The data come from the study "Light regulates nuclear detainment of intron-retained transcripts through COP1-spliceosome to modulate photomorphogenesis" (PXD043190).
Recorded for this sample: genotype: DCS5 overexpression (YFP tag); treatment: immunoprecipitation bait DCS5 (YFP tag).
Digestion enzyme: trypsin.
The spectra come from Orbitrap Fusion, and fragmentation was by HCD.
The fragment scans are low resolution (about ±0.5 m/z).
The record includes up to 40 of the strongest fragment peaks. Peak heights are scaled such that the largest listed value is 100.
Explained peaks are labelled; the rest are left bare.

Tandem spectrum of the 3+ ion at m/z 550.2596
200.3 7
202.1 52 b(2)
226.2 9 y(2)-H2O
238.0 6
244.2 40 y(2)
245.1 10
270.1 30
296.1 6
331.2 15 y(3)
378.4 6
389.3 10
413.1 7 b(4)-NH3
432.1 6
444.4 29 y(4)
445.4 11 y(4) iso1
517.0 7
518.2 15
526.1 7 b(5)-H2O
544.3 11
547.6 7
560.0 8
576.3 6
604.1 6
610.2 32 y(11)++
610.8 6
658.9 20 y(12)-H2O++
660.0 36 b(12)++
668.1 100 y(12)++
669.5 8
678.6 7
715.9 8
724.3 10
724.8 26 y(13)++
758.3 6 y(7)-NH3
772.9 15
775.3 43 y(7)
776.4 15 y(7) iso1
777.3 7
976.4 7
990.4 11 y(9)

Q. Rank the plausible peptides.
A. SNIDNDSKDTDLSPK
How sure: very strong

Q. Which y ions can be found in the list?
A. y2, y3, y4, y7, y9, y11, y12 and y13.

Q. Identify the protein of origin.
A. Alpha,alpha-trehalose-phosphate synthase [UDP-forming] 6 (TPS6, Q94AH8), residues 38 to 52; number of other genes with the same peptide: 2.

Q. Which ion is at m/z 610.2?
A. Peak at m/z 610.2, assigned y(11)++: the last 11 residues (NDSKDTDLSPK), charge 2+.

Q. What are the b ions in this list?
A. b2 and b12.